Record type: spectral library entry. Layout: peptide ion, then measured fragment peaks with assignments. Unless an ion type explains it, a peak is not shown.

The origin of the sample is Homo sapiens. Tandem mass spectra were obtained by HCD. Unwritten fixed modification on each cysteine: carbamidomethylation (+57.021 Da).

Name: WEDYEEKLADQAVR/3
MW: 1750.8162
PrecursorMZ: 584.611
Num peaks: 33
136.0754 72 Y immonium
143.1177 15 internal-AV-CO
157.1330 20 internal-LA-CO
159.0913 100 W immonium
171.1123 13 internal-AV
175.1185 52 y1
185.1278 18 internal-LA
240.1335 31 internal-EK-H2O
245.0758 8 internal-ED
251.1017 29 internal-DY-CO
258.1446 12 internal-EK
259.0914 8 internal-EE
265.1180 12 internal-YE-CO
279.0966 11 internal-DY
288.1341 5 a2
293.1122 14 internal-YE
316.1281 5 b2
345.2230 10 y3
390.1294 8 internal-EDY-H2O
408.1392 13 internal-EDY
450.7648 5 y8²⁺
473.2827 51 y4
515.2856 5 y9²⁺
537.1792 5 internal-EDYE
570.8022 9 y10-H2O²⁺
588.3085 38 y5
659.3448 91 y6
661.3432 13 y11²⁺
718.8504 9 y12²⁺
772.4292 81 y7
783.3781 11 y13²⁺
900.5267 30 y8
1029.5693 23 y9
Certainty: 0.99